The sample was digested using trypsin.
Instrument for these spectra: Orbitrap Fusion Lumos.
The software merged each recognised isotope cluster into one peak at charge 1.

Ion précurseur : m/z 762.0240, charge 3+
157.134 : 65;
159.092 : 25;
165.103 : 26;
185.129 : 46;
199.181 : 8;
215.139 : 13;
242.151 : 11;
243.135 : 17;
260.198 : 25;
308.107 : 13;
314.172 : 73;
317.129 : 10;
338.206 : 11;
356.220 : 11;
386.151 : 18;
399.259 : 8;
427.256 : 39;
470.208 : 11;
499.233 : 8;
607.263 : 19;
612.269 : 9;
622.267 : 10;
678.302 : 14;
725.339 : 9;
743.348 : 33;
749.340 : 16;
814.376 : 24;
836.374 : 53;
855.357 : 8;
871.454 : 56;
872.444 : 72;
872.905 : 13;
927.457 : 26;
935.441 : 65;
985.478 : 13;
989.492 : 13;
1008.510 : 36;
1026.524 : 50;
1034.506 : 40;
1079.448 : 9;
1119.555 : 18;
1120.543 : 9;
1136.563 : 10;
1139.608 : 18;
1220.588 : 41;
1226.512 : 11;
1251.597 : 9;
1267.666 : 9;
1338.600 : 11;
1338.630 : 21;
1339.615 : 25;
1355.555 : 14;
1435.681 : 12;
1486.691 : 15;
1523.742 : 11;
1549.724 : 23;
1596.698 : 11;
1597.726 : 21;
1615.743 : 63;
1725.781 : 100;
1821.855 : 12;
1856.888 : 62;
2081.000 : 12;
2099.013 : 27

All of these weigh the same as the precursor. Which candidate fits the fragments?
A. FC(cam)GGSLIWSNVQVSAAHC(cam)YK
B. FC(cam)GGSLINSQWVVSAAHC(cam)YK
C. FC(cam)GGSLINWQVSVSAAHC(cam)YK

Candidate B, FC(cam)GGSLINSQWVVSAAHC(cam)YK. The counts of b and y ions that match are 9 for A, 12 for B and 10 for C.

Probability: 0.99
Assignments: 159.092: imm. W | 308.107: b2 | 470.208: y3 | 607.263: y4 | 622.267: b6 | 678.302: y5 | 749.340: y6 | 836.374: y7 | 935.441: y8 | 1034.506: y9 | 1220.588: y10 | 1435.681: y12 | 1549.724: y13